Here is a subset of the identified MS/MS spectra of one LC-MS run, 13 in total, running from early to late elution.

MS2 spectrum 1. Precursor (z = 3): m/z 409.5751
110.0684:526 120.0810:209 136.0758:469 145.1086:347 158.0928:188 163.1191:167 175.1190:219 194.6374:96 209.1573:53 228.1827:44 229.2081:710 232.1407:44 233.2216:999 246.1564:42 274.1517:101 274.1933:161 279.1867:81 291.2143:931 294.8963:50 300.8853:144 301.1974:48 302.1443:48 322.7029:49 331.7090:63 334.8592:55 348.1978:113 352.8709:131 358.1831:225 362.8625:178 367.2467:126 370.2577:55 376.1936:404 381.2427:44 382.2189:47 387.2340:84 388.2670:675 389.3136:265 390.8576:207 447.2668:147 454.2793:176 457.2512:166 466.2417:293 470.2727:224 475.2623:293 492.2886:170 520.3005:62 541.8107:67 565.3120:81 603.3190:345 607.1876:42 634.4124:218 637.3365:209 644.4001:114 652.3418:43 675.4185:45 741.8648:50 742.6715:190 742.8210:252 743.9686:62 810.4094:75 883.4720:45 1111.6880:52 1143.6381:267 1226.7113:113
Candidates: {"[iTRAQ4plex]-K[iTRAQ4plex]GTSVFSGR": "99%"}
PTMs: an iTRAQ 4-plex tag on the N-terminus and an iTRAQ 4-plex tag on K1
Precursor mass error: +1.0 ppm
Protein's organism: Neisseria gonorrhoeae
Precursor neutral mass: 1225.703 Da
Peak assignments: 145.1086 -> whole tag, 466.2417 -> y4, 389.3136 -> a1, 175.1190 -> y1, 120.0810 -> F immonium, 158.0928 -> y1-NH3, 644.4001 -> b4-H2O, 1226.7113 -> p, 274.1517 -> y5-H2O 2+, 565.3120 -> y5, 279.1867 -> b3-H2O 2+, 810.4094 -> y8, 331.7090 -> b4 2+, 209.1573 -> b1 2+, 322.7029 -> b4-H2O 2+, 302.1443 -> y3-NH3, 232.1407 -> y2, 381.2427 -> b5 2+, 652.3418 -> y6

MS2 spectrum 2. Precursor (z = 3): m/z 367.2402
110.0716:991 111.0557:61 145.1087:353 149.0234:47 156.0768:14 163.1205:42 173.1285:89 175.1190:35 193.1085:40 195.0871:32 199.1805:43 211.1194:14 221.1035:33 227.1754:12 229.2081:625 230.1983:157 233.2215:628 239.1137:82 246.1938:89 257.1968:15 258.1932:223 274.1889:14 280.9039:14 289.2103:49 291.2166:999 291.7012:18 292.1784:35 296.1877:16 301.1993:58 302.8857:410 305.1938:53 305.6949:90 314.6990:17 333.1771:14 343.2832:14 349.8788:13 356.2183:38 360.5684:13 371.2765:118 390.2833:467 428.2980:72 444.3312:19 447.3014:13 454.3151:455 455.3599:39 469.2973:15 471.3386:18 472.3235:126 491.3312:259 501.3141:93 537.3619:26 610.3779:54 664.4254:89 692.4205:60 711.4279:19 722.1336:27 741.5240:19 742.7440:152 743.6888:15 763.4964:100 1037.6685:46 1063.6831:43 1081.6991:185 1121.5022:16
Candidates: {"[iTRAQ4plex]-ILTHTVK[iTRAQ4plex]": "99%"}
PTMs: an iTRAQ 4-plex tag on the N-terminus and an iTRAQ 4-plex tag on K7
Precursor mass error: -1.5 ppm
Precursor neutral mass: 1098.699 Da
Peak assignments: 291.2166 -> y1, 110.0716 -> H immonium, 390.2833 -> y2, 454.3151 -> b3-H2O, 145.1087 -> whole tag, 491.3312 -> y3, 258.1932 -> b1, 230.1983 -> a1, 472.3235 -> b3, 371.2765 -> b2, 305.6949 -> y4-H2O 2+, 239.1137 -> int(TH), 692.4205 -> b5-H2O, 610.3779 -> y4-H2O, 305.1938 -> b4 2+, 356.2183 -> y5-H2O 2+, 221.1035 -> int(TH-H2O), 711.4279 -> y5-H2O, 444.3312 -> a3, 314.6990 -> y4 2+, 296.1877 -> b4-H2O 2+, 343.2832 -> a2, 211.1194 -> int(TH-CO), 274.1889 -> y1-NH3

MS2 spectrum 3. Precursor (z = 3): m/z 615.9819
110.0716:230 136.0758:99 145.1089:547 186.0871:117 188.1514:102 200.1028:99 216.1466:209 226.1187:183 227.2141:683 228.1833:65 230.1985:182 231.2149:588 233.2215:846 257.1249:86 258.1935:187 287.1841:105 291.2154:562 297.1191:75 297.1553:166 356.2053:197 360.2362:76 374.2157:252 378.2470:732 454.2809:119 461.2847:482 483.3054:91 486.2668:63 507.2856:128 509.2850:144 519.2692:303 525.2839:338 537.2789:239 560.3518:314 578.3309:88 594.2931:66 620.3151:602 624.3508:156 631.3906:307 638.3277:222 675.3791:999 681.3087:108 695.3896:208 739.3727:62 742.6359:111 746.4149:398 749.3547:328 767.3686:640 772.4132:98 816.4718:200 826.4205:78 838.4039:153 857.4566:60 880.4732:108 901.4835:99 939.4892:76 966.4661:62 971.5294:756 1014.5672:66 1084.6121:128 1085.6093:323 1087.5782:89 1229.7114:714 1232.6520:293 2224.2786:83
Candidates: {"[iTRAQ4plex]-AASYTEAQGQAVM[Oxidation]SK[iTRAQ4plex]": "99%"}
PTMs: an iTRAQ 4-plex tag on the N-terminus, oxidation on M13 and an iTRAQ 4-plex tag on K15
Precursor mass error: +3.1 ppm
Precursor neutral mass: 1844.924 Da
Peak assignments: 378.2470 -> y2, 767.3686 -> b6, 620.3151 -> b5-H2O, 291.2154 -> y1, 145.1089 -> whole tag, 461.2847 -> y3-CH4SO, 525.2839 -> y3, 749.3547 -> b6-H2O, 560.3518 -> y4-CH4SO, 631.3906 -> y5-CH4SO, 519.2692 -> b4-H2O, 374.2157 -> b3, 537.2789 -> b4, 638.3277 -> b5, 216.1466 -> b1, 695.3896 -> y5, 816.4718 -> y7-CH4SO, 356.2053 -> b3-H2O, 624.3508 -> y4, 838.4039 -> b7, 509.2850 -> a4, 880.4732 -> y7, 287.1841 -> b2, 188.1514 -> a1, 136.0758 -> Y immonium, 257.1249 -> int(AQG), 360.2362 -> y2-H2O, 739.3727 -> a6, 966.4661 -> b8
Likely co-fragmented peptide: [iTRAQ4plex]-LPQAPAESK[iTRAQ4plex]/2 at m/z 614.86, with 483.3054 -> b3, 578.3309 -> y4, 675.3791 -> y5, 746.4149 -> y6, 971.5294 -> y8

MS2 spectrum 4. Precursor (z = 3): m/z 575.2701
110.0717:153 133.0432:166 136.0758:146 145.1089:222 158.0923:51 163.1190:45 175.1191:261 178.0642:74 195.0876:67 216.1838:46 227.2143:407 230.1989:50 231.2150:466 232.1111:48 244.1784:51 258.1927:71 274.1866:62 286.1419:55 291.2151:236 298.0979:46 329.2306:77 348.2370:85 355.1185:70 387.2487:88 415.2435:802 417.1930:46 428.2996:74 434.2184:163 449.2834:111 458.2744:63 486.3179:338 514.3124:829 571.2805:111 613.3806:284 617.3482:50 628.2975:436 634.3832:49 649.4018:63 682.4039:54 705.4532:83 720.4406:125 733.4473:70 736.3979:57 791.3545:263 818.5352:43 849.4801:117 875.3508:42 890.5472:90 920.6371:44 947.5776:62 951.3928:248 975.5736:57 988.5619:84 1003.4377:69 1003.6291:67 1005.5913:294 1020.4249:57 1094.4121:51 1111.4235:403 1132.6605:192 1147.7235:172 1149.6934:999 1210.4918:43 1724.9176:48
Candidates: {"[iTRAQ4plex]-VGNVVC[Carbamidomethyl]C[Carbamidomethyl]YGHC[Carbamidomethyl]VR": "99%"}
PTMs: an iTRAQ 4-plex tag on the N-terminus, carbamidomethylation on C6, carbamidomethylation on C7 and carbamidomethylation on C11
Precursor mass error: +0.6 ppm
Protein's organism: Neisseria gonorrhoeae
Precursor neutral mass: 1722.788 Da
Peak assignments: 514.3124 -> b4, 415.2435 -> b3, 628.2975 -> y5, 1111.4235 -> y8, 486.3179 -> a4, 613.3806 -> b5, 791.3545 -> y6, 175.1191 -> y1, 951.3928 -> y7, 145.1089 -> whole tag, 133.0432 -> C(cam) immonium, 434.2184 -> y3, 110.0717 -> H immonium, 136.0758 -> Y immonium, 571.2805 -> y4, 387.2487 -> a3, 355.1185 -> int(GHC[Carbamidomethyl]), 195.0876 -> int(GH), 274.1866 -> y2, 286.1419 -> y4 2+, 158.0923 -> y1-NH3, 244.1784 -> b1, 216.1838 -> a1, 298.0979 -> int(HC[Carbamidomethyl]), 417.1930 -> y3-NH3, 1210.4918 -> y9
Likely co-fragmented peptide: [iTRAQ4plex]-RIYGVLER/2 at m/z 575.35, with 634.3832 -> b4, 733.4473 -> b5, 736.3979 -> y6, 849.4801 -> y7, 975.5736 -> b7

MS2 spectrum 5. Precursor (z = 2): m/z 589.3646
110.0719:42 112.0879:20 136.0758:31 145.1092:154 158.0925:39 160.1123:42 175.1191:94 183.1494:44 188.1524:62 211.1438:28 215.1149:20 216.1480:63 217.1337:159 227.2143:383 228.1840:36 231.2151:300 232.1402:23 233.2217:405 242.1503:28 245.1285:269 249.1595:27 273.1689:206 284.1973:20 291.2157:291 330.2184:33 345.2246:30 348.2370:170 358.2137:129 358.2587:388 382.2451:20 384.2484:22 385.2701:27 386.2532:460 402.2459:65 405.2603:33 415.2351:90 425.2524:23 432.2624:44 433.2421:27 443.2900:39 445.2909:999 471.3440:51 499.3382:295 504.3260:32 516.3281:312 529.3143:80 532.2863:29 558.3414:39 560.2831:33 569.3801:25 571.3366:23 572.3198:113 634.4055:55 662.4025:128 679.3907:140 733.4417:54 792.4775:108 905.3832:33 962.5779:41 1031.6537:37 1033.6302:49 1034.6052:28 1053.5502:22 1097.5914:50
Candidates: {"[iTRAQ4plex]-AGILYAPGK[iTRAQ4plex]": "99%"}
PTMs: an iTRAQ 4-plex tag on the N-terminus and an iTRAQ 4-plex tag on K9
Precursor mass error: +3.1 ppm
Precursor neutral mass: 1176.715 Da
Peak assignments: 445.2909 -> y3, 386.2532 -> b3, 358.2587 -> a3, 516.3281 -> y4, 499.3382 -> b4, 291.2157 -> y1, 273.1689 -> b2, 348.2370 -> y2, 145.1092 -> whole tag, 679.3907 -> y5, 662.4025 -> b5, 792.4775 -> y6, 216.1480 -> b1, 188.1524 -> a1, 634.4055 -> a5, 733.4417 -> b6, 471.3440 -> a4, 962.5779 -> y8, 136.0758 -> Y immonium, 284.1973 -> int(GIL)

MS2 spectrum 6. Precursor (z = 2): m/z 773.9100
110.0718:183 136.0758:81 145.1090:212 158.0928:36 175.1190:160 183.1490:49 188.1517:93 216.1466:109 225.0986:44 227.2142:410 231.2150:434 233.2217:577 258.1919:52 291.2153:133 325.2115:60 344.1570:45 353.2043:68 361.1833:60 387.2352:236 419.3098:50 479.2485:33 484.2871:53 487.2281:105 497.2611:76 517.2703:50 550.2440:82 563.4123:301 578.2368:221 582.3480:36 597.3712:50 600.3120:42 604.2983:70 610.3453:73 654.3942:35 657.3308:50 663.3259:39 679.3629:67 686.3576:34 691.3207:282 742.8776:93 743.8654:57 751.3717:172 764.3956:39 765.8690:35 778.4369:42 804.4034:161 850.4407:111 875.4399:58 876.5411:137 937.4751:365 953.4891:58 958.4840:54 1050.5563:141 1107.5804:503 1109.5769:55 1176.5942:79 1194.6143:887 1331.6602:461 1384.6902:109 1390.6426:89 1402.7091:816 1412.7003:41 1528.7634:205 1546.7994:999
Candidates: {"[iTRAQ4plex]-AHSGLSVFSGVGER": "99%"}
PTMs: an iTRAQ 4-plex tag on the N-terminus
Precursor mass error: +2.1 ppm
Protein's organism: Neisseria gonorrhoeae
Precursor neutral mass: 1545.805 Da
Peak assignments: 1194.6143 -> y12, 1107.5804 -> y11, 1331.6602 -> y13, 937.4751 -> y9, 145.1090 -> whole tag, 110.0718 -> H immonium, 751.3717 -> y7, 175.1190 -> y1, 1050.5563 -> y10, 850.4407 -> y8, 216.1466 -> b1, 188.1517 -> a1, 1176.5942 -> y12-H2O, 497.2611 -> b4, 610.3453 -> b5, 604.2983 -> y6, 353.2043 -> b2, 679.3629 -> b6-H2O, 361.1833 -> y3, 325.2115 -> a2, 517.2703 -> y5, 657.3308 -> y13-H2O 2+, 344.1570 -> y3-NH3, 778.4369 -> b7-H2O, 158.0928 -> y1-NH3, 582.3480 -> a5, 479.2485 -> b4-H2O

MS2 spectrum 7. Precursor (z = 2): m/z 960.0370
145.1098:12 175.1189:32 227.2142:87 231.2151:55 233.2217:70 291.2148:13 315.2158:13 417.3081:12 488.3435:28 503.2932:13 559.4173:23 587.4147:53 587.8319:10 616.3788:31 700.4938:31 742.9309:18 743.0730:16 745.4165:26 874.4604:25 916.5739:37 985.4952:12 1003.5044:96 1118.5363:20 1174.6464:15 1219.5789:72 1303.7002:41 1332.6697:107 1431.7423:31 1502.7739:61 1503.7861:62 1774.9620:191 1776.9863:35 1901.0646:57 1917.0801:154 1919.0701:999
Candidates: {"[iTRAQ4plex]-K[iTRAQ4plex]AVLTDEEELQSLR": "99%"}
PTMs: an iTRAQ 4-plex tag on the N-terminus and an iTRAQ 4-plex tag on K1
Precursor mass error: -1.1 ppm
Precursor neutral mass: 1918.059 Da
Peak assignments: 1919.0701 -> p, 1332.6697 -> y11, 1003.5044 -> y8, 1219.5789 -> y10, 1503.7861 -> y13 13C, 1502.7739 -> y13, 587.4147 -> b3, 1303.7002 -> b9, 916.5739 -> b6, 175.1189 -> y1, 700.4938 -> b4, 616.3788 -> y5, 1431.7423 -> y12, 488.3435 -> b2, 745.4165 -> y6, 874.4604 -> y7, 559.4173 -> a3, 1118.5363 -> y9, 1174.6464 -> b8, 503.2932 -> y4, 417.3081 -> b1, 145.1098 -> whole tag, 985.4952 -> y8-H2O, 587.8319 -> b8 2+

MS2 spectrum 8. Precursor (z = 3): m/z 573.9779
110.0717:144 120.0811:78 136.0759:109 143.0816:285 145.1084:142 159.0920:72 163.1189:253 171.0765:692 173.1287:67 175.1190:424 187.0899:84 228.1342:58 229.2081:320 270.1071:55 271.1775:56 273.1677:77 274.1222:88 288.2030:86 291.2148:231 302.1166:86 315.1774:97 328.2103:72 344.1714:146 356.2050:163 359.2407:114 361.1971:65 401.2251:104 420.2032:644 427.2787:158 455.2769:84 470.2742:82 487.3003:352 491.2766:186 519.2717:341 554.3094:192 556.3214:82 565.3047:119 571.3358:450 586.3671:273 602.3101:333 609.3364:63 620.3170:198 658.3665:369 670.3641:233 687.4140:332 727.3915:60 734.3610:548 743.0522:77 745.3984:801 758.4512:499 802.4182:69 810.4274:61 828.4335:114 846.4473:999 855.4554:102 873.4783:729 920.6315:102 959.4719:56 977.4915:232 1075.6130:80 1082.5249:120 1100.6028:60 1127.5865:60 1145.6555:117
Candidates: {"[iTRAQ4plex]-AGM[Oxidation]VTNIDATVQAIR": "99%"}
PTMs: an iTRAQ 4-plex tag on the N-terminus and oxidation on M3
Precursor mass error: +0.7 ppm
Precursor neutral mass: 1718.912 Da
Peak assignments: 873.4783 -> y8, 420.2032 -> b3, 734.3610 -> b6, 758.4512 -> y7, 175.1190 -> y1, 487.3003 -> y4, 519.2717 -> b4, 602.3101 -> b5-H2O, 687.4140 -> y6, 586.3671 -> y5, 670.3641 -> b6-CH4SO, 620.3170 -> b5, 491.2766 -> a4, 356.2050 -> b3-CH4SO, 145.1084 -> whole tag, 359.2407 -> y3, 288.2030 -> y2, 455.2769 -> b4-CH4SO, 470.2742 -> y4-NH3, 556.3214 -> b5-CH4SO, 273.1677 -> b2, 1100.6028 -> y10, 271.1775 -> y2-NH3

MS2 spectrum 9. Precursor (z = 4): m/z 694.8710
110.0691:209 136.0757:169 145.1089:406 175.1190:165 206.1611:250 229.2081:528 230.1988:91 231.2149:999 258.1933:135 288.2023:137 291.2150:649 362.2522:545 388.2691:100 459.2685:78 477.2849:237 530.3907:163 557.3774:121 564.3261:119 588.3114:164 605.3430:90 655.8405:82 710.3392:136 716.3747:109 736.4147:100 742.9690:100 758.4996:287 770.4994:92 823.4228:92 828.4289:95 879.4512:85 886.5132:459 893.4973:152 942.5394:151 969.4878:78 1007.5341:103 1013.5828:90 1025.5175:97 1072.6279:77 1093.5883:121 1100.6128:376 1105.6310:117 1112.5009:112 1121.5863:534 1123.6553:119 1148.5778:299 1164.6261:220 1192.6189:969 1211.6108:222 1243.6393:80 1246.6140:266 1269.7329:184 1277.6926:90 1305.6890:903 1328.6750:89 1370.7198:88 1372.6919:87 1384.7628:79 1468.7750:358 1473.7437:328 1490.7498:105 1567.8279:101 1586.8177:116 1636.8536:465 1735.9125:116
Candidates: {"[iTRAQ4plex]-K[iTRAQ4plex]IPGSDVDLGNSHATM[Oxidation]LTASWK[iTRAQ4plex]": "85%"}
PTMs: an iTRAQ 4-plex tag on the N-terminus, an iTRAQ 4-plex tag on K1, oxidation on M16 and an iTRAQ 4-plex tag on K22
Precursor mass error: -1.5 ppm
Precursor neutral mass: 2775.455 Da
Peak assignments: 1305.6890 -> y10, 291.2150 -> y1, 886.5132 -> b6, 145.1089 -> whole tag, 1100.6128 -> b8, 477.2849 -> y2, 110.0691 -> H immonium, 530.3907 -> b2, 564.3261 -> y3, 736.4147 -> y5, 1243.6393 -> b21 2+, 1384.7628 -> b11, 1072.6279 -> a8

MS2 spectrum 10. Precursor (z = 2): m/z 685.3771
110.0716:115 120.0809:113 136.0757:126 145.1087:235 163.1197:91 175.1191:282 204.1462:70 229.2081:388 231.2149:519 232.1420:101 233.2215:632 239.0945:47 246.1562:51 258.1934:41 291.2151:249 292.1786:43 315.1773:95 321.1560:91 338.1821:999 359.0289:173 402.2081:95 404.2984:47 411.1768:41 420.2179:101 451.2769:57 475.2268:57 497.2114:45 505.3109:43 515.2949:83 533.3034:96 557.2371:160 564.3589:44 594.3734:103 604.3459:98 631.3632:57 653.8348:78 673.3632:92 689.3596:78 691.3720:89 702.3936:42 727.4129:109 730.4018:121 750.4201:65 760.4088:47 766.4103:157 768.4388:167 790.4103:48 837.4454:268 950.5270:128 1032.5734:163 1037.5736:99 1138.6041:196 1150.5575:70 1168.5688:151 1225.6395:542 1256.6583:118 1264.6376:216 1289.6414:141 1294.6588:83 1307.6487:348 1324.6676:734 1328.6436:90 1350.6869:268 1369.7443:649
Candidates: {"[iTRAQ4plex]-STSLASLIDYR": "99%"}
PTMs: an iTRAQ 4-plex tag on the N-terminus
Precursor mass error: +1.9 ppm
Protein's organism: Neisseria gonorrhoeae
Precursor neutral mass: 1368.740 Da
Peak assignments: 338.1821 -> y2, 1369.7443 -> p, 175.1191 -> y1, 837.4454 -> y7, 145.1087 -> whole tag, 1138.6041 -> y10, 1032.5734 -> b9, 766.4103 -> y6, 950.5270 -> y8, 136.0757 -> Y immonium, 232.1420 -> b1, 420.2179 -> b3, 1037.5736 -> y9, 604.3459 -> b5, 533.3034 -> b4, 315.1773 -> b2-H2O, 402.2081 -> b3-H2O, 673.3632 -> b6-H2O, 321.1560 -> y2-NH3, 691.3720 -> b6, 515.2949 -> b4-H2O, 204.1462 -> a1, 505.3109 -> a4

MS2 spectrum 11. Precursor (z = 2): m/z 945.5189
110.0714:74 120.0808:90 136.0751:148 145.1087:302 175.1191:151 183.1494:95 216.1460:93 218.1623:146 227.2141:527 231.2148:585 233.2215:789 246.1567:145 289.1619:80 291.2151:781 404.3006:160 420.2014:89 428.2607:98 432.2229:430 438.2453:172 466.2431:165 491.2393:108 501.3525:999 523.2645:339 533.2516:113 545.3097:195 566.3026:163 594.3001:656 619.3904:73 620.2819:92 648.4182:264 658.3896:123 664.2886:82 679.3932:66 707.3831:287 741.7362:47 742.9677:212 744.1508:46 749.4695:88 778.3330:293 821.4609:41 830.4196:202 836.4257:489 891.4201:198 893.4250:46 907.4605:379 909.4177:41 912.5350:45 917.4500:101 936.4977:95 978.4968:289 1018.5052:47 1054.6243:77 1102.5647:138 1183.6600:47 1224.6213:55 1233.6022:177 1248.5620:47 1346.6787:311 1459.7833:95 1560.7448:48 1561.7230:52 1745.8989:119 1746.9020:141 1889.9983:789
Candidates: {"[iTRAQ4plex]-TGYGAIEAAYTFPIK[iTRAQ4plex]": "99%"}
PTMs: an iTRAQ 4-plex tag on the N-terminus and an iTRAQ 4-plex tag on K15
Precursor mass error: +2.9 ppm
Precursor neutral mass: 1889.023 Da
Peak assignments: 501.3525 -> y3, 291.2151 -> y1, 594.3001 -> b5, 836.4257 -> b7, 907.4605 -> b8, 523.2645 -> b4, 145.1087 -> whole tag, 978.4968 -> b9, 707.3831 -> b6, 648.4182 -> y4, 438.2453 -> a3, 466.2431 -> b3, 566.3026 -> a5, 404.3006 -> y2, 136.0751 -> Y immonium, 218.1623 -> a1, 246.1567 -> b1, 936.4977 -> p-H2O 2+, 120.0808 -> F immonium, 749.4695 -> y5, 1054.6243 -> y8, 679.3932 -> a6, 1224.6213 -> b11-H2O, 1183.6600 -> y9, 912.5350 -> y6
Likely co-fragmented peptide: [iTRAQ4plex]-MEAGMNLYGNDMDDDTSPLEAGMGR/3 at m/z 945.40, with 175.1191 -> y1, 420.2014 -> y4, 491.2393 -> y5, 533.2516 -> b4, 620.2819 -> y6, 664.2886 -> b5, 778.3330 -> b6, 830.4196 -> y8, 891.4201 -> b7, 917.4500 -> y9, 1018.5052 -> y10, 1248.5620 -> y12

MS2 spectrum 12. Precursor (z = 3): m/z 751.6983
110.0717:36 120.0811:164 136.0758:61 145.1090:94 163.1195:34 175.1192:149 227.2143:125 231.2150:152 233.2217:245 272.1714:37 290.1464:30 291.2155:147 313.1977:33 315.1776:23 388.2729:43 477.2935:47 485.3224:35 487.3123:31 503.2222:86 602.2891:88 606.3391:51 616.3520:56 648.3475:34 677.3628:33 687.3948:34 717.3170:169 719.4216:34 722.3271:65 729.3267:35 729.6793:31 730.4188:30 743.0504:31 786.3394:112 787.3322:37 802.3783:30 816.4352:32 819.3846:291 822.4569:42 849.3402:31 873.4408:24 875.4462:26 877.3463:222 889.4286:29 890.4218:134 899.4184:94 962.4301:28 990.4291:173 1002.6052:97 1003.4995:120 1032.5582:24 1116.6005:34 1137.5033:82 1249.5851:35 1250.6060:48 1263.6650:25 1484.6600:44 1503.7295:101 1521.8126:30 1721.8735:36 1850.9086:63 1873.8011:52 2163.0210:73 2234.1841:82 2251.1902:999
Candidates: {"[iTRAQ4plex]-DNEVDC[Carbamidomethyl]IFLIAPTTTEDR": "99%"}
PTMs: an iTRAQ 4-plex tag on the N-terminus and carbamidomethylation on C6
Precursor mass error: -1.0 ppm
Protein's organism: Neisseria gonorrhoeae
Precursor neutral mass: 2252.073 Da
Peak assignments: 819.3846 -> y7, 877.3463 -> b6, 990.4291 -> b7, 717.3170 -> b5, 120.0811 -> F immonium, 175.1192 -> y1, 890.4218 -> y8, 1003.4995 -> y9, 145.1090 -> whole tag, 602.2891 -> b4, 503.2222 -> b3, 1137.5033 -> b8, 722.3271 -> y6, 1116.6005 -> y10, 290.1464 -> y2, 1263.6650 -> y11

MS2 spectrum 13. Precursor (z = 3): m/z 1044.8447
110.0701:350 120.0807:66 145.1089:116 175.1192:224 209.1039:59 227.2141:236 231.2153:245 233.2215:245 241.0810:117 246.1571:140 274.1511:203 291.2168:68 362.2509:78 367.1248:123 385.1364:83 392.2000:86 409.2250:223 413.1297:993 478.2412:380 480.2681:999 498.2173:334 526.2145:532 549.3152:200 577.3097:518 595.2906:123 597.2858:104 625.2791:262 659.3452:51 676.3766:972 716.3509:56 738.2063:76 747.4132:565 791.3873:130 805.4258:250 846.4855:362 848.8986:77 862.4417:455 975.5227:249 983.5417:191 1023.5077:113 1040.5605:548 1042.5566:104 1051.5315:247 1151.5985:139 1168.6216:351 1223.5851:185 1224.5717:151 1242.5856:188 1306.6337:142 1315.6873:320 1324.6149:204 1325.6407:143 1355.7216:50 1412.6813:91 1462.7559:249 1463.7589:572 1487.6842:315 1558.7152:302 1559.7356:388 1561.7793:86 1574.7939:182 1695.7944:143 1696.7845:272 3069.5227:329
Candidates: {"[iTRAQ4plex]-EFGVVEGLM[Oxidation]TTIHAYTGDQNTLDAPHR": "99%"}
PTMs: an iTRAQ 4-plex tag on the N-terminus and oxidation on M9
Precursor mass error: +0.6 ppm
Precursor neutral mass: 3131.512 Da
Peak assignments: 480.2681 -> y4, 676.3766 -> b5, 577.3097 -> b4, 862.4417 -> b7, 478.2412 -> b3, 110.0701 -> H immonium, 1487.6842 -> y13, 1558.7152 -> y14, 1696.7845 -> y15 13C, 805.4258 -> b6, 975.5227 -> b8, 1051.5315 -> y9, 175.1192 -> y1, 409.2250 -> y3, 1324.6149 -> y12, 274.1511 -> b1, 549.3152 -> a4, 1223.5851 -> y11, 1574.7939 -> b13, 1695.7944 -> y15, 1306.6337 -> b11-H2O, 246.1571 -> a1, 595.2906 -> y5, 145.1089 -> whole tag, 1023.5077 -> p-CH4SO 3+, 392.2000 -> y3-NH3, 120.0807 -> F immonium, 209.1039 -> int(HA)

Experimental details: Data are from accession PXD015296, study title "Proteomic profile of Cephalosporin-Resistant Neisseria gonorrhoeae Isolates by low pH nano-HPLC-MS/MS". Biological source: Neisseria gonorrhoeae. Sample details: material: cells; medium: GC agar; time: 20 h growth; extract: whole-cell lysate, tryptic peptides; itraq channels: reference strain ATCC 49226 (114) and three cephalosporin-resistant clinical isolates (115, 116, 117). Proteins were proteolysed with trypsin. Instrument used: Q Exactive.